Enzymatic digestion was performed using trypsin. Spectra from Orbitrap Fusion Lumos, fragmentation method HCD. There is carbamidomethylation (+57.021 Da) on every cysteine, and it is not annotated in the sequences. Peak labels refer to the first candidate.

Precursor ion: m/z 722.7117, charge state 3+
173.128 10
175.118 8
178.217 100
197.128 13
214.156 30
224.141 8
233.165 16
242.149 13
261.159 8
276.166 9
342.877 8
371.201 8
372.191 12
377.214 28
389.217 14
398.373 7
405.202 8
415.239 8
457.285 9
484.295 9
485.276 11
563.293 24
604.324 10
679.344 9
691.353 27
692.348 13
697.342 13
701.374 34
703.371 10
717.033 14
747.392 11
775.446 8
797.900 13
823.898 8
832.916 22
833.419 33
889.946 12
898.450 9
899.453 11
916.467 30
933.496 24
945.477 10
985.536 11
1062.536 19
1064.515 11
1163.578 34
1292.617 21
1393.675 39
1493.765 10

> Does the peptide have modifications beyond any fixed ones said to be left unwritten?
Yes. Modification(s): a diglycine remnant of ubiquitin on K12.

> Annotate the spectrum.
y_1 +R (175.12); y_2 +T (276.17); y_3 +T (377.21); y_4 +W (563.29); y_5 +Q (691.35); y_6 +K(+114.04) (933.50); y_7 +E (1062.54); y_8 +T (1163.58); y_9 +E (1292.62); y_10 +T (1393.68); y_10^2 (697.34); y_13^2 +ATV (832.92); b_2 +QL (242.15); b_3 +F (389.22); y_6-NH3 (916.47); y_13-H2O^2 (823.90); b_2-H2O (224.14); b_3-H2O (371.20); b_3-NH3 (372.19); b_4-H2O (484.30); b_4-NH3 (485.28); b_9-H2O (985.54); a_2 (214.16); p-NH3^3 (717.03); LF-CO internal (233.17); LF internal (261.16); y_13^2 13C (833.42)

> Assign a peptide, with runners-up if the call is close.
QLFIATVTETEK(+114.04)QWTTR, 0.99

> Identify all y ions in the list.
y1, y2, y3, y4, y5, y6, y7, y8, y9, y10 and y13.

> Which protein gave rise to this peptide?
Zinc-regulated GTPase metalloprotein activator 1A (ZNG1A, Q9BRT8), residues 371 to 387.

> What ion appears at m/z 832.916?
m/z: 832.916 | Ion: y_13^2 | Description: the last 13 residues (ATVTETEKQWTTR), charge 2+